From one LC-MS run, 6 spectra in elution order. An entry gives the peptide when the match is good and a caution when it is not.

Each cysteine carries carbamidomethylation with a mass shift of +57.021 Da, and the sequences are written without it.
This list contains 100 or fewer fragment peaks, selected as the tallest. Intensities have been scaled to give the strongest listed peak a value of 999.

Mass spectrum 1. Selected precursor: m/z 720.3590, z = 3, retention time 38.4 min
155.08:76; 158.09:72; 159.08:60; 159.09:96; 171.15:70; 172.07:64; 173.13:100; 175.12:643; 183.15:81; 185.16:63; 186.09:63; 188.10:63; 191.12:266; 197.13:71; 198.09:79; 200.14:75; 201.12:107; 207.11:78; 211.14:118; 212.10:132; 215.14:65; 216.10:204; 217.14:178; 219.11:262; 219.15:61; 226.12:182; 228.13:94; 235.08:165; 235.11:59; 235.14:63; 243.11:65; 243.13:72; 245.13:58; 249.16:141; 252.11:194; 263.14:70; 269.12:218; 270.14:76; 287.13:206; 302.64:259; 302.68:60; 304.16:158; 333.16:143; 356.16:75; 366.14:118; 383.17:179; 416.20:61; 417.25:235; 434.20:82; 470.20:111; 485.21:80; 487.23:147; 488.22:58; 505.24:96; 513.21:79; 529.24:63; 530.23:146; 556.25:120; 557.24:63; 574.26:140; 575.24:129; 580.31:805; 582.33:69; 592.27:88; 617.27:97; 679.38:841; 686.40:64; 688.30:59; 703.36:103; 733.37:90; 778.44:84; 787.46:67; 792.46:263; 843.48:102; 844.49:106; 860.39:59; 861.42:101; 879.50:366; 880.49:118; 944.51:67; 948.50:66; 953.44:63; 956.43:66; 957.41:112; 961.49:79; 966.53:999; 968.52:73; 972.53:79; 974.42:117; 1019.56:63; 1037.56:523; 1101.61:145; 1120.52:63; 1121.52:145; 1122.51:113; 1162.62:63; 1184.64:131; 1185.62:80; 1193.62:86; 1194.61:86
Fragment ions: 158.09 y1-NH3; 159.08 AS internal; 172.07 NG internal; 173.13 SL-CO internal; 175.12 y1; 186.09 AN internal; 188.10 NT-CO internal; 191.12 a2; 198.09 NT-H2O internal; 201.12 SL internal; 212.10 PN internal; 215.14 IE-CO internal; 216.10 NT internal; 219.11 b2; 235.14 VY-CO internal; 243.13 IE internal; 263.14 VY internal; 269.12 PNG internal; 287.13 y2-NH3; 304.16 y2; 333.16 b3; 356.16 SPNG internal; 383.17 PNGN internal; 416.20 b4-H2O; 417.25 y3; 434.20 b4; 487.23 b5-H2O; 488.22 b5-NH3; 505.24 b5; 574.26 b6-H2O; 575.24 b6-NH3; 580.31 y4; 592.27 b6; 679.38 y5; 792.46 y6; 860.39 b9; 879.50 y7; 957.41 b10-NH3; 966.53 y8; 1019.56 y9-H2O; 1037.56 y9; 1184.64 y10
Top candidate: FANTASPNGNFASSLVYIER via the M+1 peak
Estimated probability: 99%
Modifications: none
Calculated mass: 2157.0491 Da

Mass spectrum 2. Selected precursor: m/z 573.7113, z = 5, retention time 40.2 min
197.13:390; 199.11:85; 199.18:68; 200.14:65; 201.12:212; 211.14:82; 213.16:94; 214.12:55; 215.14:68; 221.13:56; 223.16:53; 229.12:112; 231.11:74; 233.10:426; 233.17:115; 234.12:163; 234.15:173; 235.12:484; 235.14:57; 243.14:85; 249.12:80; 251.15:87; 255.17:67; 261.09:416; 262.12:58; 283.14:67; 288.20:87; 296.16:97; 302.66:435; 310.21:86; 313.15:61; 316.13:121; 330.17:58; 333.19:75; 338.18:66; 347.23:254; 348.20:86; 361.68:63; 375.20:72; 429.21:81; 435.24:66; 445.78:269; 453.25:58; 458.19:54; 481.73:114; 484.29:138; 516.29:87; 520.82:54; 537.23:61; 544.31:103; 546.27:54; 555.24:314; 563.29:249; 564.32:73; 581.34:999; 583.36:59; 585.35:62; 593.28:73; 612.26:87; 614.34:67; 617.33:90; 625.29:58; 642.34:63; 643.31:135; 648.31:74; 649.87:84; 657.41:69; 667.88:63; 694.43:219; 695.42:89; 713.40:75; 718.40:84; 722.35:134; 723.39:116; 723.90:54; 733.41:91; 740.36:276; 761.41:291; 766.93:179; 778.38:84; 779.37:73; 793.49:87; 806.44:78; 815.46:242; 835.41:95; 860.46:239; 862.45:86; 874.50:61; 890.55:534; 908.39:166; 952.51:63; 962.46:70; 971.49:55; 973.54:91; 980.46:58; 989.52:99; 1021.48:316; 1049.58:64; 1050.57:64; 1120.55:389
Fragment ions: 197.13 PV internal; 199.11 PT internal; 201.12 LS internal; 211.14 IP internal; 213.16 LV internal; 215.14 EL-CO internal; 223.16 HL-CO internal; 233.10 a2; 234.15 y2; 235.12 PH internal; 243.14 EL internal; 251.15 HL internal; 261.09 b2; 296.16 PPT internal; 310.21 VIP internal; 316.13 WE internal; 333.19 FGK internal; 347.23 y3; 348.20 IPH internal; 429.21 WEL internal; 435.24 PHLS internal; 445.78 y8(2+); 458.19 PTSGD internal; 484.29 y4; 555.24 PPTSGD internal; 564.32 y5-NH3; 581.34 y5; 593.28 b5; 657.41 PVIPHL internal; 667.88 y13(2+); 694.43 y6; 718.40 y14(2+); 761.41 b21(3+); 766.93 y15(2+); 793.49 y7; 806.44 y16-H2O(2+); 815.46 y16(2+); 890.55 y8; 908.39 b7; 1021.48 b8; 1120.55 b9
Top candidate: MEFGKWELVIPPTSGDGKPVIPHLSK via the M+2 peak
Estimated probability: 99%
Modifications: none
Calculated mass: 2861.5150 Da

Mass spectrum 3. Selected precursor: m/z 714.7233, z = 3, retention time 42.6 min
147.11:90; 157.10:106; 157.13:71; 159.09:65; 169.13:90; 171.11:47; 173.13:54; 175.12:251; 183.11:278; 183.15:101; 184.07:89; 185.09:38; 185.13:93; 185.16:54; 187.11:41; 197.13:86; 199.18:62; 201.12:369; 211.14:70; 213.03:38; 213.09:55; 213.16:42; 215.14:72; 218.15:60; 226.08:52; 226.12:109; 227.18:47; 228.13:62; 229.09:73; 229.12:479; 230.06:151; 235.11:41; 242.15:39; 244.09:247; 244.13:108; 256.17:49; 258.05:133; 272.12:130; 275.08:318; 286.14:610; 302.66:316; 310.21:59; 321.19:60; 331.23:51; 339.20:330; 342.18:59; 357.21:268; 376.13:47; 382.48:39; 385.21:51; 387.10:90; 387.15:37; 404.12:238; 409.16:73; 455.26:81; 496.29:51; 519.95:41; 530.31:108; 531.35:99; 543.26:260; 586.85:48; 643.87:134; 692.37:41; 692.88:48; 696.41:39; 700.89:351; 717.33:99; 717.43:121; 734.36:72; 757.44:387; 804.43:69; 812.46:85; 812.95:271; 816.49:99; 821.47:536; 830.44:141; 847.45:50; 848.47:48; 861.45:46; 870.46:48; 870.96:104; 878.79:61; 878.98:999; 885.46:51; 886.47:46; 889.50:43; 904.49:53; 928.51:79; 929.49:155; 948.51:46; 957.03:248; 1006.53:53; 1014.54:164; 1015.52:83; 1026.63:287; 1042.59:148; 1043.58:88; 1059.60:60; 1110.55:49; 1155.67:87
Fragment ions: 157.10 GV internal; 171.11 IG internal; 175.12 y1; 185.16 LV-CO internal; 199.18 IL-CO internal; 201.12 a2; 213.16 LV internal; 227.18 IL internal; 228.13 LN internal; 229.09 NN internal; 229.12 b2; 242.15 QL internal; 244.09 DQ internal; 272.12 DGV internal; 286.14 b3; 342.18 LNN internal; 357.21 a4; 385.21 b4; 387.15 DGVD internal; 455.26 LNNI internal; 530.31 y9(2+); 586.85 y10(2+); 643.87 y11(2+); 692.37 y12-NH3(2+); 692.88 y12-NH3(2+) iso1; 700.89 y12(2+); 757.44 y13(2+); 812.46 y14-H2O(2+); 812.95 y14-NH3(2+); 821.47 y14(2+); 830.44 y7-NH3; 847.45 y7; 870.46 y15-NH3(2+); 870.96 y15-NH3(2+) iso1; 878.98 y15(2+); 928.51 y16(2+); 929.49 y8-NH3; 948.51 y17-NH3(2+); 957.03 y17(2+); 1014.54 y18(2+); 1042.59 y9-NH3; 1059.60 y9; 1155.67 y10-NH3
Top candidate: LDGVDQLNNILVIGMTNRR via the M+1 peak
Estimated probability: 99%
Modifications: none
Calculated mass: 2140.1423 Da

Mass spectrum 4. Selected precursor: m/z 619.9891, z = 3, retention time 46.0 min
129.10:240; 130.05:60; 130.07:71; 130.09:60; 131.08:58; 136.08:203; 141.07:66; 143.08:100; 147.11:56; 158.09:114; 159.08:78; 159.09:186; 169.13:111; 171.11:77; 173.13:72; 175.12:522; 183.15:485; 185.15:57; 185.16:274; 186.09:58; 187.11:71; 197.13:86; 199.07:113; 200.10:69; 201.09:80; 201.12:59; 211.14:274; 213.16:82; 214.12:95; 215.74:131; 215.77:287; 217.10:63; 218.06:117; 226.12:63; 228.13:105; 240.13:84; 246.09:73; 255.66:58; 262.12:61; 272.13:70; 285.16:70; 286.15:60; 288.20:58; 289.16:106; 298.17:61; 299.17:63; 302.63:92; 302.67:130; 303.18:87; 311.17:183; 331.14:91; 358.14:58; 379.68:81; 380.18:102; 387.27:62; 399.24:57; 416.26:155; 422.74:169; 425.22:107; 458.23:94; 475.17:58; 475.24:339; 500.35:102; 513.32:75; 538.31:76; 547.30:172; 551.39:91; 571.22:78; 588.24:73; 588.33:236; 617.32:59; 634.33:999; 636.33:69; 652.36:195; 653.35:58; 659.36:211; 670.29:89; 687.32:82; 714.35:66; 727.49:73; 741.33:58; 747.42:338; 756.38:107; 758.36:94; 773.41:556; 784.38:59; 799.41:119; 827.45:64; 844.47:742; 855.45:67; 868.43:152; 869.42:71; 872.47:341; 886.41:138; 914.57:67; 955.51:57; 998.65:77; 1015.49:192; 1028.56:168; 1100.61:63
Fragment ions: 158.09 y1-NH3; 159.09 imm(W); 175.12 y1; 200.10 AAG internal; 228.13 AGV internal; 246.09 b2; 272.13 y2-NH3; 285.16 VNA internal; 286.15 y4-NH3(2+); 289.16 y2; 299.17 NAL internal; 358.14 NAGD internal; 475.24 y3; 571.22 b6-NH3; 588.33 y4; 659.36 y5; 670.29 b7-NH3; 687.32 b7; 741.33 b8-NH3; 756.38 y6-NH3; 758.36 b8; 773.41 y6; 855.45 y7-NH3; 872.47 y7; 886.41 b10; 1028.56 y9
Top candidate: MNAGDVVAAGVVNALWNR via the M+1 peak
Estimated probability: 99%
Modifications: none
Calculated mass: 1855.9363 Da

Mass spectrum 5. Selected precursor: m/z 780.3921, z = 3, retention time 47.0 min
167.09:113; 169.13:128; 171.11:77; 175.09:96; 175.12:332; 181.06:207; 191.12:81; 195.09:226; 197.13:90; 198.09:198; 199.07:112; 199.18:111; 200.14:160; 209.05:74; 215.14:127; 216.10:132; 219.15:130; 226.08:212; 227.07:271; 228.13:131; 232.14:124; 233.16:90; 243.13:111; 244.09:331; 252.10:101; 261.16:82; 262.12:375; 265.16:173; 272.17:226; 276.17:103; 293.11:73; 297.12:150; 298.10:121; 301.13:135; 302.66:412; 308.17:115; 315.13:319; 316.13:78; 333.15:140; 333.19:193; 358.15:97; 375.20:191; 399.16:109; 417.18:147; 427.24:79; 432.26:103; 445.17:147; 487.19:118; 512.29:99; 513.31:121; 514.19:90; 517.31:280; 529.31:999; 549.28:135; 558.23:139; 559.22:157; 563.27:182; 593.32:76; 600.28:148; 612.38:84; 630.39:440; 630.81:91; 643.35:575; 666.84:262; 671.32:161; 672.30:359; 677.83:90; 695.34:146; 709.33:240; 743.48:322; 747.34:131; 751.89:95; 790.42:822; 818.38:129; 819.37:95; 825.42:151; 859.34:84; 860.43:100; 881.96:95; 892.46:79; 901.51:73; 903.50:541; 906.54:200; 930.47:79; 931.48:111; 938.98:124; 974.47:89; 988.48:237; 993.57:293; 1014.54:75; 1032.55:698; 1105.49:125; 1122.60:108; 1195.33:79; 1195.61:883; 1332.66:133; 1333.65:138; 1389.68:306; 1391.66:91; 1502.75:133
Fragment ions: 167.09 GH-CO internal; 169.13 PV-CO internal; 171.11 LG internal; 175.12 y1; 195.09 GH internal; 197.13 PV internal; 200.14 NL-CO internal; 215.14 EI-CO internal; 216.10 a2; 226.08 b2-H2O; 227.07 b2-NH3; 228.13 NL internal; 232.14 y2; 233.16 LF-CO internal; 243.13 EI internal; 244.09 b2; 261.16 LF internal; 262.12 FN internal; 265.16 y5(2+); 293.11 YE internal; 297.12 b3-H2O; 298.10 b3-NH3; 301.13 HY internal; 308.17 LGH internal; 315.13 b3; 333.15 AFN internal; 333.19 y3; 375.20 FNL internal; 432.26 y4; 445.17 b4-NH3; 487.19 GHYE internal; 512.29 y5-NH3; 529.31 y5; 558.23 b5-H2O; 559.22 b5-NH3; 563.27 b10-H2O(2+); 643.35 y6; 666.84 y11(2+); 671.32 b6-H2O; 672.30 b6-NH3; 709.33 b12-H2O(2+); 751.89 y13(2+); 790.42 y7; 818.38 b7-H2O; 819.37 b7-NH3; 825.42 y14(2+); 881.96 y15(2+); 903.50 y8; 930.47 y16-NH3(2+); 938.98 y16(2+); 988.48 b9-H2O; 1014.54 y9-H2O; 1032.55 y9; 1195.61 y10; 1332.66 y11; 1389.68 y12
Top candidate: QDAFNLFLGHYEIFNPVTGR via the M+1 peak
Estimated probability: 99%
Modifications: none
Calculated mass: 2337.1542 Da

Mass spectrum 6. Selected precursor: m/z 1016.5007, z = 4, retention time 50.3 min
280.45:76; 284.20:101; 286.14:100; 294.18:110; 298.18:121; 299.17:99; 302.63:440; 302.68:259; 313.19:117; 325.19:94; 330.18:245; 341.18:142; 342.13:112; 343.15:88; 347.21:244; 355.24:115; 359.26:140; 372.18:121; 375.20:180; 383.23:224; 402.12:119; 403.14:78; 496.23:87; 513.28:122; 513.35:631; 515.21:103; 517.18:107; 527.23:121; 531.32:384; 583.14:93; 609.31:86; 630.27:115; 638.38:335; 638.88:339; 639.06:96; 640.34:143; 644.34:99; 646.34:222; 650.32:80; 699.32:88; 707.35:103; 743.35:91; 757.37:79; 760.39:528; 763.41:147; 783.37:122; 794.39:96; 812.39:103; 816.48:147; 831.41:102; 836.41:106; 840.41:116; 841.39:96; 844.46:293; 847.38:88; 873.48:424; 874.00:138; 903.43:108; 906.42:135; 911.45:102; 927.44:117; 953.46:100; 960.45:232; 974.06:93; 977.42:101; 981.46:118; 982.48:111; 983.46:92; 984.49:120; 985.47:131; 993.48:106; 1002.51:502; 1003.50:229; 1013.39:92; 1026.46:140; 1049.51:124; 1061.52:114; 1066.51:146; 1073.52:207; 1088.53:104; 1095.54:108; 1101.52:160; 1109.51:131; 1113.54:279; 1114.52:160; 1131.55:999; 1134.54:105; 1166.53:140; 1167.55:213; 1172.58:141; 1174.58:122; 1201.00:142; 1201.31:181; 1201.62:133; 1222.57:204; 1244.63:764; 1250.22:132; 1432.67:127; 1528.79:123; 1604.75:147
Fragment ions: 286.14 GDL internal; 298.18 SPI internal; 347.21 a4; 359.26 y3; 372.18 y7-NH3(2+); 375.20 b4; 383.23 PTAI internal; 531.32 y5; 644.34 b7; 646.34 y6; 743.35 y7-NH3; 760.39 y7; 844.46 b9; 873.48 y8; 981.46 b18-NH3(2+); 984.49 y9-H2O; 985.47 y9-NH3; 1002.51 y9; 1073.52 y28(3+); 1113.54 y10-H2O; 1114.52 y10-NH3; 1131.55 y10; 1222.57 b23-H2O(2+); 1244.63 y11
Top candidate: GVAFPTAISVNNFICHYSPISGEENIIEELNDGDLVK via the M+1 peak
Estimated probability: 40%
Next best: GVAFPTAISVNN(deam)FICHYSPISGEENIIEELNDGDLVK (25%); GVAFPTAISVN(deam)NFICHYSPISGEENIIEELNDGDLVK (25%)

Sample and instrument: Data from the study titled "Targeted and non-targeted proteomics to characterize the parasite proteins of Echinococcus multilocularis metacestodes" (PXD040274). The sample derives from Echinococcus multilocularis. Sample details: material: metacestode vesicle tissue; method: nanoLC C18, Q Exactive, data-dependent label-free. Proteins were cut into peptides with trypsin. Tandem mass spectra were obtained by HCD.